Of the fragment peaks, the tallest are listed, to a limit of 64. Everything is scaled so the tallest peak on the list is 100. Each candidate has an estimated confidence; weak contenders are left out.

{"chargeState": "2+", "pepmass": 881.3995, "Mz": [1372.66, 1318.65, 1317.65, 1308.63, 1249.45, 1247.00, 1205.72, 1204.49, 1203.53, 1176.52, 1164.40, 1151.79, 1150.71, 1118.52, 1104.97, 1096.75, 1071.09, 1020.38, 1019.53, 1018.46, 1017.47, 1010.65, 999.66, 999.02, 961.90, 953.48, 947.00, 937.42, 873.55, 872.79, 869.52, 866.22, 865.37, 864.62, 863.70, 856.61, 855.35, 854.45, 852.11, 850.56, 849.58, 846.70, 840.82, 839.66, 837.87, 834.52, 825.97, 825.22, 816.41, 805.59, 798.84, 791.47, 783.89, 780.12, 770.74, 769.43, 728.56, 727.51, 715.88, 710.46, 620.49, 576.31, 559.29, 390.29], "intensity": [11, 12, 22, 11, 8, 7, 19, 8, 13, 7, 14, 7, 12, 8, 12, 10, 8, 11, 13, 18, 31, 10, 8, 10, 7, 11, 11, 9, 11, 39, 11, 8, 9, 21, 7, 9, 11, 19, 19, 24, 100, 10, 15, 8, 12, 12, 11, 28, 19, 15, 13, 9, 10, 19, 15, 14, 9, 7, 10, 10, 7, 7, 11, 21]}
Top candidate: LPSFNSVYMM[Oxidation]ADSGAR
Est. probability: 45%
Also possible: LPSFNSVYM[Oxidation]MADSGAR, 45%
Positional isomers that this scan does not fully resolve.
Measured neutral mass: 1760.784 Da
Explained peaks, taking the likeliest candidate: 390.29 -> y(4), 559.29 -> b(5) or y(6)-NH3, 576.31 -> y(6), 727.51 -> b(7)-H2O, 825.22 -> y(15)(2+), 854.45 -> y(8), 855.35 -> y(8) isotope, 872.79 -> precursor-H2O(2+), 1017.47 -> y(9), 1018.46 -> y(9) isotope, 1203.53 -> y(11), 1204.49 -> y(11) isotope, 1317.65 -> y(12), 1318.65 -> y(12) isotope, 1372.66 -> b(12)

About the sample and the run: The study's record names Bathymodiolus thermophilus and Bathymodiolus azoricus. Protease: trypsin. The fragment scans are low resolution (about ±0.5 m/z).